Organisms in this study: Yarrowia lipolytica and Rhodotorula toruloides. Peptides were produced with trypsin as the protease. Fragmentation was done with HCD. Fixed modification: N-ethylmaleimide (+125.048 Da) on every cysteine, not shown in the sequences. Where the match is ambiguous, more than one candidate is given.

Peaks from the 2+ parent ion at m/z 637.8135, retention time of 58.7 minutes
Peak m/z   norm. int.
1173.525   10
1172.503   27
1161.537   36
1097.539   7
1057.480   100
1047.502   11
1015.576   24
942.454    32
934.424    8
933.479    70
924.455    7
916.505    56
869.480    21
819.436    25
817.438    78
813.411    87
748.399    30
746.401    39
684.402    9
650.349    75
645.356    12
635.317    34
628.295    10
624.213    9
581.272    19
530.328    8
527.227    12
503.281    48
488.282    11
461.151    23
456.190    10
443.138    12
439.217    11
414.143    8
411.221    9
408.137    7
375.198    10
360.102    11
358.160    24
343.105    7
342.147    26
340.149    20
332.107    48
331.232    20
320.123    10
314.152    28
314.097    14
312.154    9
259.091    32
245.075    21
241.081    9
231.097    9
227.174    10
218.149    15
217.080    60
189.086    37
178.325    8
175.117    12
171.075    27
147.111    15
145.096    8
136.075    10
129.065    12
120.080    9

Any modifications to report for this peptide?
Yes, oxidation on M6.

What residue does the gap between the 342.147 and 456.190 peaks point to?
A difference of 114.043 is observed; it matches asparagine (N), residue mass 114.043.

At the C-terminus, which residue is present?
Arginine [R].

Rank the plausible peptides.
#1 ICNAIM(+15.99)LAER, probability 99%

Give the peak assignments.
- 175.117: y1
- 314.152: a2
- 342.147: b2
- 375.198: y3
- 414.143: int. CNA
- 456.190: b3
- 488.282: y4
- 527.227: b4
- 581.272: y9^2
- 635.317: y5
- 684.402: y6-64
- 748.399: y6
- 819.436: y7
- 869.480: y8-64
- 933.479: y8
- 1097.539: y9-64
- 1161.537: y9
Probably co-isolated: TDDEYFGDLAK/2 at m/z 637.28, with y1 147.111, b2 217.080, y2 218.149, y3 331.232, b3 332.107, b4 461.151, y5 503.281, b5 624.213, y6 650.349, y7 813.411, y8 942.454, y9 1057.480, y10 1172.503